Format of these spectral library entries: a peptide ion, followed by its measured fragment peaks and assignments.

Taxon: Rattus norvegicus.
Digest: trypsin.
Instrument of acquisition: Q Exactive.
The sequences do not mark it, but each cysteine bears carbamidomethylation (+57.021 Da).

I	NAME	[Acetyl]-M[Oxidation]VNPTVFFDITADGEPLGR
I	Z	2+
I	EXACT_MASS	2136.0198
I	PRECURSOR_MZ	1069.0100
120.081 -> 34 = immonium F
129.103 -> 7
136.075 -> 31
159.091 -> 18
171.112 -> 7 = int. LG
175.118 -> 12 = y1
190.053 -> 100 = b1
199.108 -> 8 = int. PT
211.145 -> 7 = int. PL
212.103 -> 7 = int. NP
228.133 -> 7
278.113 -> 34
280.165 -> 18
289.120 -> 8 = b2
295.141 -> 7
346.177 -> 7
375.169 -> 7 = a3
394.209 -> 23
403.165 -> 33 = b3
442.280 -> 35 = y4
453.143 -> 22
471.151 -> 9
566.234 -> 21
583.252 -> 9 = b5-H2O
628.334 -> 44 = y6
682.328 -> 9 = b6-H2O
743.360 -> 10 = y7
784.360 -> 9
814.415 -> 7 = y8
913.414 -> 8
915.460 -> 19 = y9
1002.579 -> 10
1003.573 -> 29
1012.469 -> 8
1028.552 -> 26 = y10
1143.560 -> 23 = y11
1290.661 -> 8
1291.629 -> 11
1338.770 -> 8
1437.716 -> 55 = y13
1438.696 -> 35
1536.791 -> 9 = y14
1662.752 -> 11
1734.872 -> 22 = y16
1735.901 -> 22
Match confidence: 90%